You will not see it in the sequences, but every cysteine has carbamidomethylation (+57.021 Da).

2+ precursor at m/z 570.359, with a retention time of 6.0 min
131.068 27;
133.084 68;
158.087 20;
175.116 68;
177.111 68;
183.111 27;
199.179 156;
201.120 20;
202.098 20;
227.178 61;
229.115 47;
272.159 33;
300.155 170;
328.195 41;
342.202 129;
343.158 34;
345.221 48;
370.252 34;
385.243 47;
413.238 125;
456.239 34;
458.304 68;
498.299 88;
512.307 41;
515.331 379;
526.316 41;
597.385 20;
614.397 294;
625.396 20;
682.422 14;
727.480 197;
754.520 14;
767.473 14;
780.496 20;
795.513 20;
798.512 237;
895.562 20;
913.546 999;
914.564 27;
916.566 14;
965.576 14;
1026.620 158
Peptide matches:
* ILDALVGLGLR (prob. 99%)
Calculated monoisotopic mass: 1138.7074 Da | Share of listed intensity explained: 85% | Bonds covered: 9 of 10 | Neutral mass: 1138.703 Da
Fragment ions:
175.12	y1
199.18	a2
227.18	b2
300.16	int. LDA
328.20	y3-NH3
342.20	b3
345.22	y3
385.24	a4
413.24	b4
458.30	y4
498.30	y5-NH3
515.33	y5
526.32	b5
614.40	y6
625.40	b6
682.42	b7
727.48	y7
795.51	b8
798.51	y8
913.55	y9
1026.62	y10

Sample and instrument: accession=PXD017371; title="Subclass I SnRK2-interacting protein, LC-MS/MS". The specimen is from Arabidopsis thaliana. Recorded for this sample: material: seedlings, GFP immunoprecipitate; extract: anti-GFP co-immunoprecipitation. Peptides were produced with trypsin as the protease. MS instrument: TripleTOF 5600.